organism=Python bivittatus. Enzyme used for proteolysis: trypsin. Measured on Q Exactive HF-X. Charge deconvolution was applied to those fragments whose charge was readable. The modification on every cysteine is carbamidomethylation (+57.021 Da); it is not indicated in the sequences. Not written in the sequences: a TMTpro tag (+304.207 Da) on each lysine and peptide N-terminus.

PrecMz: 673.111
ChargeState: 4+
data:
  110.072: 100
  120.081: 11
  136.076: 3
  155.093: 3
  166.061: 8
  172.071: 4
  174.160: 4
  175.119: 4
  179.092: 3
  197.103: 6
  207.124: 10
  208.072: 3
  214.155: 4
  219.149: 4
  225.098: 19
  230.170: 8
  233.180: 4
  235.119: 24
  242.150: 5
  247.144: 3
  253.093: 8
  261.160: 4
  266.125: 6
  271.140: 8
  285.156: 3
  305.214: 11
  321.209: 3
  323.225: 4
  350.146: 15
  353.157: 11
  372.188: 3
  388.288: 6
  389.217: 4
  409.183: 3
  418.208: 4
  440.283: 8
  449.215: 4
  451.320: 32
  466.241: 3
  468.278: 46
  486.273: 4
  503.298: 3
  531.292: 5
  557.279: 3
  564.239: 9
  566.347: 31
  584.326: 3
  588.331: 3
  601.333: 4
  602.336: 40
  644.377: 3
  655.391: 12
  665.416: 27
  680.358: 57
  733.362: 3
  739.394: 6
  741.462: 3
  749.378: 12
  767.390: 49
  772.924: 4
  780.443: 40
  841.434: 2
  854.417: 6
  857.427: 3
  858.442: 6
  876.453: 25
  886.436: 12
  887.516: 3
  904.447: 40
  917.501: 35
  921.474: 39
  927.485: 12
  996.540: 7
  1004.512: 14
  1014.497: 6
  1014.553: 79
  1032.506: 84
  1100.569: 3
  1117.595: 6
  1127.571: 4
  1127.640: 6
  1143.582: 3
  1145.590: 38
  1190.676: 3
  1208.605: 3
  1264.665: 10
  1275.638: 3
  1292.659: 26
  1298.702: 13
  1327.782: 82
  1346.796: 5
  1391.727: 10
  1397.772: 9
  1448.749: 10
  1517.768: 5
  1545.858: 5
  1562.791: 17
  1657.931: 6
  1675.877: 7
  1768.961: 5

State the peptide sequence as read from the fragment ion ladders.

The 4+ precursor ion, m/z 673.111, has neutral mass 2688.415 Da.

Beginning at water plus a proton (19.018), read the y ions from the C-terminus:
y1 451.320: +432.302 = K(+304.21)
y2 566.347: +115.027 = D
y3 665.416: +99.069 = V
y4 780.443: +115.027 = D
y5 917.501: +137.058 = H
y6 1014.553: +97.052 = P
y7 1127.640: +113.087 = L/I
y9 1298.702: +171.062 = a gap, perhaps G + N
y10 1397.772: +99.070 = V
y12 1657.931: +260.159 = a gap, perhaps F + L/I
Intact peptide (MH+) less the final y ion: 1031.49 = a stretch that the mass alone does not identify

The b-ion series, read from the N-terminus, with a start of 1.007 (one proton):
b1 468.278: +467.271 = Y with the terminal +304.21
b3 680.358: +212.080 = a gap, perhaps D + P
b4 767.390: +87.032 = S
b5 904.447: +137.057 = H
b6 1032.506: +128.059 = Q
b7 1145.590: +113.084 = L/I
b8 1292.659: +147.069 = F
b9 1391.727: +99.068 = V
b10 1448.749: +57.022 = G
b11 1562.791: +114.042 = N
b12 1675.877: +113.086 = L/I

What the steps support is Y{212.080}SHQLFVGNLPHDVDK; they leave the rest open. L is written for L/I.

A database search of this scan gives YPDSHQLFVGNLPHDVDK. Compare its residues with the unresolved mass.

PD accounts for the 212.080 gap (calc. 212.080).
Total: 2688.416 Da calculated, 2688.415 Da from the precursor.

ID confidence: firm, 99%
Fragment ions: 110.07: immonium H; 120.08: immonium F; 136.08: immonium Y; 172.07: GN internal; 197.10: SH-CO internal; 207.12: PH-CO internal; 214.16: QL-CO internal; 219.15: FV-CO internal; 225.10: SH internal; 235.12: PH internal; 242.15: QL internal; 247.14: FV internal; 253.09: HD internal; 261.16: LF internal; 266.13: HQ internal; 271.14: VGN internal; 285.16: GNL internal; 305.21: tag ion; 350.15: PHD internal; 353.16: SHQ internal; 389.22: QLF internal; 418.21: FVGN internal; 440.28: a1; 449.22: PHDV internal; 451.32: y1; 466.24: SHQL internal; 468.28: b1; 564.24: PHDVD internal; 566.35: y2; 665.42: y3; 680.36: b3; 739.39: a4; 749.38: b4-H2O; 767.39: b4; 772.92: y11²⁺; 780.44: y4; 876.45: a5; 886.44: b5-H2O; 904.45: b5; 917.50: y5; 996.54: y6-H2O; 1004.51: a6; 1014.50: b6-H2O; 1014.55: y6; 1032.51: b6; 1117.60: a7; 1127.57: b7-H2O; 1127.64: y7; 1145.59: b7; 1264.67: a8; 1275.64: b8-NH3; 1292.66: b8; 1298.70: y9; 1391.73: b9; 1397.77: y10; 1448.75: b10; 1562.79: b11; 1657.93: y12; 1675.88: b12; 1768.96: y13-NH3